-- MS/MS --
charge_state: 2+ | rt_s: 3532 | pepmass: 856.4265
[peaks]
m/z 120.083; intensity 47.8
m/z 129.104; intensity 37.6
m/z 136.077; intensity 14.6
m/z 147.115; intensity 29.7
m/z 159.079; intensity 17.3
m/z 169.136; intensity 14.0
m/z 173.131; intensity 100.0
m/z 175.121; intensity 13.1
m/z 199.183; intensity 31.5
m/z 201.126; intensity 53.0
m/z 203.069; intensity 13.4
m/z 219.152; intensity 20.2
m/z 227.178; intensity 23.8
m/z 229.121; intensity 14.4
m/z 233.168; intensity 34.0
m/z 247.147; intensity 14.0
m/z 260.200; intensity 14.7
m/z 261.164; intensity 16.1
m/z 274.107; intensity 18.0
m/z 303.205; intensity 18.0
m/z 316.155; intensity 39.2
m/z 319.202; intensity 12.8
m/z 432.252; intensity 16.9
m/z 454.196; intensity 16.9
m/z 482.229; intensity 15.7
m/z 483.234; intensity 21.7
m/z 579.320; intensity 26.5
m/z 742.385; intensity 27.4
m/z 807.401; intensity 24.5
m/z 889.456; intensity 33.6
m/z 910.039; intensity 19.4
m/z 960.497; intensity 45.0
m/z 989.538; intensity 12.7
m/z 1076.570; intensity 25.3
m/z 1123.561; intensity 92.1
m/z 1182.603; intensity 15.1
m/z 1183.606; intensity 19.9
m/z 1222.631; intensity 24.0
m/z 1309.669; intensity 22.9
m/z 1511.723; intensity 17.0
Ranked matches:
1) SLDSSVYAFYFEGVK - 99%
PTMs: none
Elemental formula: C81H114N16O25
Precursor error: +14.2 ppm
Share of listed intensity explained: 63%
Cleavages seen: 12 of 14
Protein's organism: Carnobacterium maltaromaticum
Measured neutral mass: 1710.838 Da
Order not fixed by the main ion series: S1-L2, G13-V14
Matched peaks: 147.115 (y1 +K) | 303.205 (y3 +GV) | 432.252 (y4 +E) | 579.320 (y5 +F) | 742.385 (y6 +Y) | 889.456 (y7 +F) | 960.497 (y8 +A) | 1123.561 (y9 +Y) | 1222.631 (y10 +V) | 1309.669 (y11 +S) | 1511.723 (y13 +DS) | 201.126 (b2 +SL) | 316.155 (b3 +D) | 129.104 (y1-H2O) | 173.131 (a2) | 203.069 (DS internal) | 229.121 (LD internal) | 120.083 (imm(F)) | 136.077 (imm(Y))

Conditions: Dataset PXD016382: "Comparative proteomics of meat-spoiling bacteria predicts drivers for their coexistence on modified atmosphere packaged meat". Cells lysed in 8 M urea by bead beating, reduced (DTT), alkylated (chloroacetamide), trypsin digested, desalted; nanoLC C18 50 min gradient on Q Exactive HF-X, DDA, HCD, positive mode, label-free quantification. Sample details: material: bacterial cells; medium: meat simulation medium; time: exponential growth phase. The proteins were cleaved with trypsin. Spectra were recorded on Q Exactive HF-X using HCD fragmentation.